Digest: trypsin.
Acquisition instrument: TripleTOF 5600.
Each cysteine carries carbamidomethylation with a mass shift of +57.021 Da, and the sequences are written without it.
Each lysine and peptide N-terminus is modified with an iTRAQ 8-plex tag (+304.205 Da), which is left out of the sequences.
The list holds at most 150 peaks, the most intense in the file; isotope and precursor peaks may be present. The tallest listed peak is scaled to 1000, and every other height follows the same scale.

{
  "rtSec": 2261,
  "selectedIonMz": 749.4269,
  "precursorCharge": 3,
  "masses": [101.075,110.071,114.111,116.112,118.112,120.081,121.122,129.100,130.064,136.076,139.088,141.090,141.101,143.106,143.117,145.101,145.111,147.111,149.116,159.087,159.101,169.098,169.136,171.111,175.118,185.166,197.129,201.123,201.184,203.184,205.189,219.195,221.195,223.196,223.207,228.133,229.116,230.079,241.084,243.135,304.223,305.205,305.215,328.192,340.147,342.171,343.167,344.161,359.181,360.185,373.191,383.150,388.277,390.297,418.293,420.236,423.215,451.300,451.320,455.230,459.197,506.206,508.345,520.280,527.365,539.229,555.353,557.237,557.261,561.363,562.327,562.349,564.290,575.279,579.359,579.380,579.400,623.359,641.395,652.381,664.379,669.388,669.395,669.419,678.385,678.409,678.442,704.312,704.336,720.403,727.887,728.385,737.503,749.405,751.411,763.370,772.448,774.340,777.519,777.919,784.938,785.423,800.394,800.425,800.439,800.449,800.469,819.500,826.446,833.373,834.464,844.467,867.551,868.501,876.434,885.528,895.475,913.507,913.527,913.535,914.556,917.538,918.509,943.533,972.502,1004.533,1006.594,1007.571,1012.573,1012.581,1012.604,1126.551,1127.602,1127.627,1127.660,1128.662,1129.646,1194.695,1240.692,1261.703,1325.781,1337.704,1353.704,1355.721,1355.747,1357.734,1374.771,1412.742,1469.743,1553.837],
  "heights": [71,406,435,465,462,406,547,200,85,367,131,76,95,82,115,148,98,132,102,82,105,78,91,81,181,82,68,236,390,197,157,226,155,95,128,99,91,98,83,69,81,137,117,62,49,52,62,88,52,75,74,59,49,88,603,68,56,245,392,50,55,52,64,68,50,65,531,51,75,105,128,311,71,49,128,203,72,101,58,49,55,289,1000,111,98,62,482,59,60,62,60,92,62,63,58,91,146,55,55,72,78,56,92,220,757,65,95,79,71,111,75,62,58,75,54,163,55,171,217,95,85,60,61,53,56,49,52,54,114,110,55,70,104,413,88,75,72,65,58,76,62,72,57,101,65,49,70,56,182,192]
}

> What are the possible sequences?
* LHNMIVDLDNVVQK (0.99)

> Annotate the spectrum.
y1 (451.320); y2 (579.380); y3 (678.442); y4 (777.519); y6 (1006.594); b1 (418.293); b2 (555.353); b3 (669.395); b4 (800.439); b5 (913.527); b6 (1012.581); b7 (1127.627); b8 (1240.692); b9 (1355.721); b11^2+ (784.938); b12^2+ (834.464); y2-H2O (561.363); y2-NH3 (562.349); b3-NH3 (652.381); b9-H2O (1337.704); a1 (390.297); a2 (527.365); a3 (641.395); a4 (772.448); a5 (885.528); HNM internal (383.150); imm(H) (110.071); tag ion (305.215); tag reporter (114.111); tag reporter (116.112); tag reporter (118.112); tag reporter (121.122)